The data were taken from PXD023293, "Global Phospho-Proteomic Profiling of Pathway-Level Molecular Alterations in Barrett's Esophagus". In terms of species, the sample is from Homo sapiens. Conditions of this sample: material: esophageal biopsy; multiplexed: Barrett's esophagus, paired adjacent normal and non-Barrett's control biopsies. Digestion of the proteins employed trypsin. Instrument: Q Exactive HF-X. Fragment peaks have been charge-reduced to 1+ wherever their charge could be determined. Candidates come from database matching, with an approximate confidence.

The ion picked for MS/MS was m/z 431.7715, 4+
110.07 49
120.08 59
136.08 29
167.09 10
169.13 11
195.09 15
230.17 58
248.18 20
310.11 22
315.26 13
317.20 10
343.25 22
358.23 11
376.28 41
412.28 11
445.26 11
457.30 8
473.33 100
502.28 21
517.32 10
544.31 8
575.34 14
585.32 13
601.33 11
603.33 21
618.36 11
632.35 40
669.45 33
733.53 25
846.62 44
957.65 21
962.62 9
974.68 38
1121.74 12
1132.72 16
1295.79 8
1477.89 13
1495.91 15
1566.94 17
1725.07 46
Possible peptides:
#1 (+229.16)-GASGTFQLK(+229.16)K(+229.16) (confidence 99%)
Modified residues: a TMT 6/10/11-plex tag on the N-terminus, a TMT 6/10/11-plex tag on K9 and a TMT 6/10/11-plex tag on K10
Formula: C70[13C]12H137N16[15N]3O20
Calculated monoisotopic mass: 1723.0601 Da
Mass error: -1.9 ppm
Share of listed intensity explained: 41%
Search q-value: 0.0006
Fragment assignments:
m/z 120.08: immonium F
m/z 230.17: tag ion
m/z 846.62: y3
m/z 376.28: y1
m/z 974.68: y4
m/z 733.53: y2
m/z 502.28: b4
m/z 603.33: b5
m/z 957.65: y4-NH3
m/z 575.34: a5
m/z 585.32: b5-H2O
m/z 1121.74: y5
m/z 358.23: b2
m/z 445.26: b3